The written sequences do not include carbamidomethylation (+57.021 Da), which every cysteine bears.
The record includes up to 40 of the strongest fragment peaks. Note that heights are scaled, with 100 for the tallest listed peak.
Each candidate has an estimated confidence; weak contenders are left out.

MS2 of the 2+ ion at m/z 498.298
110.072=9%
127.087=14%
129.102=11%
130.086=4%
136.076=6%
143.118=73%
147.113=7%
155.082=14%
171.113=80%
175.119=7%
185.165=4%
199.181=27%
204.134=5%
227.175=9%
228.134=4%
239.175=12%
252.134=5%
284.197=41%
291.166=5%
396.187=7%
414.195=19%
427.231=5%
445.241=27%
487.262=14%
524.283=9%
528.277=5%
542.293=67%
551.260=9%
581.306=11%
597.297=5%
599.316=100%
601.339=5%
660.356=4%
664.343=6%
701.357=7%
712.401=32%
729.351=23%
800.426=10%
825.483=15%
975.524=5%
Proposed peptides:
  AVLLGPPGSGK	99%
PTMs: none | Calculated mass: 994.5811 Da | Intensity explained: 79% | Bond coverage: 8 of 10 | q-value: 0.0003
Annotation: 127.087 (int(GP-CO)) | 129.102 (y1-H2O) | 130.086 (y1-NH3) | 143.118 (a2) | 147.113 (y1) | 155.082 (int(GP)) | 171.113 (b2) | 199.181 (int(LL-CO)) | 204.134 (y2) | 227.175 (int(LL)) | 252.134 (int(GPP)) | 284.197 (b3) | 291.166 (y3) | 396.187 (int(PPGSG)) | 427.231 (y5-H2O) | 445.241 (y5) | 524.283 (y6-H2O) | 542.293 (y6) | 581.306 (y7-H2O) | 599.316 (y7) | 712.401 (y8) | 825.483 (y9)

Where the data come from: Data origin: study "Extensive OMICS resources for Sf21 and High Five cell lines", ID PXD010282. The study covers Spodoptera frugiperda and Trichoplusia ni. Conditions of this sample: strain: Sf21; material: cells; extract: tryptic peptides, high pH reversed-phase prefractionated; method: MaxQuant Andromeda peak list, HCD FTMS. Peptides were produced with trypsin as the protease. Charge deconvolution was applied to those fragments whose charge was readable.